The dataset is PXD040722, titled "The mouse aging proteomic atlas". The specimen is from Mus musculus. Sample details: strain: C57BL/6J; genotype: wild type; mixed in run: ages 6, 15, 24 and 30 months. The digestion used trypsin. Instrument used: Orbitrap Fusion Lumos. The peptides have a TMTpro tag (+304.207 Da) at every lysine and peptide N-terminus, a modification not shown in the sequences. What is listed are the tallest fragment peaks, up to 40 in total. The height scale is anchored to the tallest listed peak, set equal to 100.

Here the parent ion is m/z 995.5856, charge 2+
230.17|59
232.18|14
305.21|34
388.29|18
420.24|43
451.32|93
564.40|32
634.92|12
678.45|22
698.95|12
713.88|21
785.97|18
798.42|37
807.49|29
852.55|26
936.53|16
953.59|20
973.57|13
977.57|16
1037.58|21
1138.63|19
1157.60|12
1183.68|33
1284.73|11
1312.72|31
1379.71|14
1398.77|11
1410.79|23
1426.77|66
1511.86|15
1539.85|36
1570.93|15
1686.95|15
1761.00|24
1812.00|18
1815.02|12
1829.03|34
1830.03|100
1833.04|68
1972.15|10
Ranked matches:
1. DKTTEENIK [confident, 99%]
Modifications: only the fixed ones
Calculated monoisotopic mass: 1989.1564 Da
Intensity explained: 54%
Bond coverage: 8 of 8
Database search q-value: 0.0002
Species: Mus musculus
Neutral mass: 1989.157 Da
Explained peaks:
tag ion 305.21
b1 420.24
y1 451.32
y2 564.40
y3 678.45
b7^2 713.88
y8^2 785.97
y4 807.49
b2 852.55
y5 936.53
b3 953.59
y6 1037.58
y7 1138.63
b5 1183.68
a6 1284.73
b6 1312.72
a7 1398.77
b7 1426.77
a8 1511.86
b8 1539.85
y8 1570.93